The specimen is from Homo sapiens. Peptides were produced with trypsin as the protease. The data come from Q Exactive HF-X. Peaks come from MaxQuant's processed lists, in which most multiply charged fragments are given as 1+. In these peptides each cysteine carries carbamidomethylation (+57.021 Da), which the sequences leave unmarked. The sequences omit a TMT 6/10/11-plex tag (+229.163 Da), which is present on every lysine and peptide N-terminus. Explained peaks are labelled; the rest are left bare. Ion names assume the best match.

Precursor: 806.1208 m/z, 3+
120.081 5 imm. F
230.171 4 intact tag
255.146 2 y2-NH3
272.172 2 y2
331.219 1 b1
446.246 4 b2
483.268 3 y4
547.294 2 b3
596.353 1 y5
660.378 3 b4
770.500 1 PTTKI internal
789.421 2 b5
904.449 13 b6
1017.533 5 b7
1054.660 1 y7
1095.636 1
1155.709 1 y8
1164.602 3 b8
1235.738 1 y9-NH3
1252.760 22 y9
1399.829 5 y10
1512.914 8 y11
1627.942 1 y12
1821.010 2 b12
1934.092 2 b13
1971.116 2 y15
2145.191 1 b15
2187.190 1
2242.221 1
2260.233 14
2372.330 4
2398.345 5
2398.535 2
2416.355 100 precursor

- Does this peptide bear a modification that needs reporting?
  No modification to report.

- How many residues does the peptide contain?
  17 residues long.

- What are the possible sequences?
  TDTLEDLFPTTKIPNPR
Assignment confidence: secure

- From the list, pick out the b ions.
  b1, b2, b3, b4, b5, b6, b7, b8, b12, b13 and b15.

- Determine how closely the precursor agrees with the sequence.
  Calculated m/z 806.1211 implies an error of -0.4 ppm.

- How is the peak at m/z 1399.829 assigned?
  m/z 1399.829: y10, the last 10 residues (FPTTKIPNPR), charge 1+.